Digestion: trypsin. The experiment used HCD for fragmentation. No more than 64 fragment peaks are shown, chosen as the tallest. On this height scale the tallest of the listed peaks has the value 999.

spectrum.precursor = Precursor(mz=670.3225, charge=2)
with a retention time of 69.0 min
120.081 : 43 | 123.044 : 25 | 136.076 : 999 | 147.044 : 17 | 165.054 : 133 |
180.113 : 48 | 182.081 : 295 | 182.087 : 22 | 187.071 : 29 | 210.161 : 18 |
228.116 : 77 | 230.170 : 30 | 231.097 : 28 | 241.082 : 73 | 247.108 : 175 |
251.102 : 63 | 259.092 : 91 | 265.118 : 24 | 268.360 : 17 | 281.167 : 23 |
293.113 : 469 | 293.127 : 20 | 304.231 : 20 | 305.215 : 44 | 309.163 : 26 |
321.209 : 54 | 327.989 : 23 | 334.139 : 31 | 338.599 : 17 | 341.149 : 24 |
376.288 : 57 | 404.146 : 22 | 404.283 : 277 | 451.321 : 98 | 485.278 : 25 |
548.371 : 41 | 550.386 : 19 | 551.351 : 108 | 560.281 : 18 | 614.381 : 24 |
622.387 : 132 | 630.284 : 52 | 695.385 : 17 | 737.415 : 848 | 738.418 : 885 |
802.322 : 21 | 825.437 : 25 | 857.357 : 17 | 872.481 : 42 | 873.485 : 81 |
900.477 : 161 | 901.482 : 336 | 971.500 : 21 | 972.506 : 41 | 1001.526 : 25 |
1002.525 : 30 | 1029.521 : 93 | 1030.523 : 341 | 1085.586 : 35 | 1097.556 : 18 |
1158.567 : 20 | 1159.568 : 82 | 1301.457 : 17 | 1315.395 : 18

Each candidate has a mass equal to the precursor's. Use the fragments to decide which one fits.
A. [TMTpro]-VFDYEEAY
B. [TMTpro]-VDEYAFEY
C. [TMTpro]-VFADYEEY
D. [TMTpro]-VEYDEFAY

[TMTpro]-VFADYEEY (C). Matched ions (b and y): 4 for A, 4 for B, 8 for C and 3 for D.

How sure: 99%
Peak identities: immonium F at 120.08, immonium Y at 136.08, y_1 at 182.08, int(AD) at 187.07, int(EE-CO) at 231.10, int(EE-H2O) at 241.08, int(EE) at 259.09, y_2-H2O at 293.11, intact tag at 305.22, int(FAD) at 334.14, a_1 at 376.29, b_1 at 404.28, b_2 at 551.35, b_3 at 622.39, b_4 at 737.42, a_5 at 872.48, b_5 at 900.48, a_6 at 1001.53, a_6 isotope at 1002.53, b_6 at 1029.52, b_7 at 1158.57